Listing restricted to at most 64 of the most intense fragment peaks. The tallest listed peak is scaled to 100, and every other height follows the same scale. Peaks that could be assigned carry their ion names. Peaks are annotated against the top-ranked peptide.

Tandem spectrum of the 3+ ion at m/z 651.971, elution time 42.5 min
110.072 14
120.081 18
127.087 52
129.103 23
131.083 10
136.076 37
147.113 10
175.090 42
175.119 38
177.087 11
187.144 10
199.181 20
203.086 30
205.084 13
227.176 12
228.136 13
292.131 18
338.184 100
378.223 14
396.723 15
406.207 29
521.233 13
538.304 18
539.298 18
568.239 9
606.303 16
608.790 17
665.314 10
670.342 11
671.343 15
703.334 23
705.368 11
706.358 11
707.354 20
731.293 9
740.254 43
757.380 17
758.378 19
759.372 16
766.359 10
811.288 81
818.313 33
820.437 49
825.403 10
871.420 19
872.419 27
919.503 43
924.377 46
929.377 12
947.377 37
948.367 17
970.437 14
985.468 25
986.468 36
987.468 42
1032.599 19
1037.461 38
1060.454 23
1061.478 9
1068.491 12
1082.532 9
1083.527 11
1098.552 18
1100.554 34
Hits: not identified
Precursor neutral mass: 1952.891 Da

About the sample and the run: Sampled organism(s): Saccharomyces cerevisiae. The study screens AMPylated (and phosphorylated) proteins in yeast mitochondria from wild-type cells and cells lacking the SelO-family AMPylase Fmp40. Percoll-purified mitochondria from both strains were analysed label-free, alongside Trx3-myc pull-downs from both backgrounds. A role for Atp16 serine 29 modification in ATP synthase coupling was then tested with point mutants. Sample conditions: material: mitochondria; genotype: fmp40 deletion; method: Orbitrap Exploris 480, DDA positive mode. Protease for the digest: trypsin. Frag. method: HCD.